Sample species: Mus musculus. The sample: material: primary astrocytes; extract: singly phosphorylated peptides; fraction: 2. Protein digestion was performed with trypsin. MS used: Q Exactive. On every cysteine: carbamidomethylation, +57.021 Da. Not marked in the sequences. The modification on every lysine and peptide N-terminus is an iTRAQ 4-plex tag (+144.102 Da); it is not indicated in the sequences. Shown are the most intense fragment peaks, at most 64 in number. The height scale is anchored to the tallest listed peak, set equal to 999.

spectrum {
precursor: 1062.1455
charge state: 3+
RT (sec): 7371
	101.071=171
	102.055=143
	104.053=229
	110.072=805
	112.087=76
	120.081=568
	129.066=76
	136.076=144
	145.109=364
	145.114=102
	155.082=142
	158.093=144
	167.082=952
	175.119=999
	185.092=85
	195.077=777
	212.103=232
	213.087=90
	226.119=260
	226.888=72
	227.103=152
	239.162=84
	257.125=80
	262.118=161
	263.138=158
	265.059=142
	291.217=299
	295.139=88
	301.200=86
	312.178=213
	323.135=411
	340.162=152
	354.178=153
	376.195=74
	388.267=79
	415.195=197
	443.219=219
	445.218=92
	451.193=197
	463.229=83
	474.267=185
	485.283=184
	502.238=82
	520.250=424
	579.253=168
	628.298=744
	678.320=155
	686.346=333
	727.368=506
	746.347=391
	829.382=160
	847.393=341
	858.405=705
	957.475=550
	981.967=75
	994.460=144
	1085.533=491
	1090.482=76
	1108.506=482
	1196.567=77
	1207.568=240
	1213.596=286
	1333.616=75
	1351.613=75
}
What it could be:
  SGSSGPETFNVGSMPS(+79.97)PQQQVMVGQMHR [highly likely, 85%]
  SGSSGPETFNVGS(+79.97)MPSPQQQVMVGQMHR [less likely, 15%]
Mods: phosphorylation on S16; Intensity explained: 67%; Bond coverage: 18 of 27; Source protein: Talin-2 (Tln2, Q71LX4); Position in protein: 459-486; Neutral mass: 3183.415 Da; Stretches of unproven order: S1-S3, P6-E7, G12-S13, M14-Q18, G24-Q25
Peak labels (top candidate):
y1: 175.119
y2: 312.178
y3: 443.219
y5: 628.298
y6: 727.368
y7: 858.405
y8: 957.475
y9: 1085.533
y10: 1213.596
b3: 376.195
b4: 463.229
b5: 520.250
b7: 746.347
b8: 847.393
b9: 994.460
b10: 1108.506
b11: 1207.568
b13: 1351.613
y1-NH3: 158.093
y10-NH3: 1196.567
b4-H2O: 445.218
b5-H2O: 502.238
b8-H2O: 829.382
b10-H2O: 1090.482
b13-H2O: 1333.616
int. GP: 155.082
int. PQ: 226.119
int. PE: 227.103
int. QQ: 257.125
int. FN: 262.118
int. PS(+79.97): 265.059
int. PQQ: 354.178
immonium Q: 101.071
immonium E: 102.055
immonium M: 104.053
immonium H: 110.072
immonium R-NH3: 112.087
immonium F: 120.081
whole tag: 145.109